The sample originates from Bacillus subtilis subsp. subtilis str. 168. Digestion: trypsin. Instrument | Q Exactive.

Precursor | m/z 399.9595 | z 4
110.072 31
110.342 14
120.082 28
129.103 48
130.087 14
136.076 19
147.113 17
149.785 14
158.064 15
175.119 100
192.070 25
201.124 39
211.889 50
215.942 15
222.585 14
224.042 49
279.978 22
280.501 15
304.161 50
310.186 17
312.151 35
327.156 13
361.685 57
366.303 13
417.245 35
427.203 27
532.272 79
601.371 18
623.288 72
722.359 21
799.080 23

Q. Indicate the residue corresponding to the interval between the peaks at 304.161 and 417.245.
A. The separation is 113.084, consistent with leucine or isoleucine (L/I) at residue mass 113.084.

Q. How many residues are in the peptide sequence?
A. The peptide has 13 residues.

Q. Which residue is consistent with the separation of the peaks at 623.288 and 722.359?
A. That is a gap of 99.071, so it matches valine (V) (residue mass 99.068).

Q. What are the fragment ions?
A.
175.119,y1
532.272,y4
623.288,b5
361.685,b6(2+)
304.161,y2
312.151,b5(2+)
417.245,y3
110.072,Imm-H
427.203,b7(2+)
722.359,b6

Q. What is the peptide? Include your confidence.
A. ERAEHVMLVDLER [99%]

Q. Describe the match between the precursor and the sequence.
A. The m/z calculates to 399.9595, so the error is -0.1 ppm.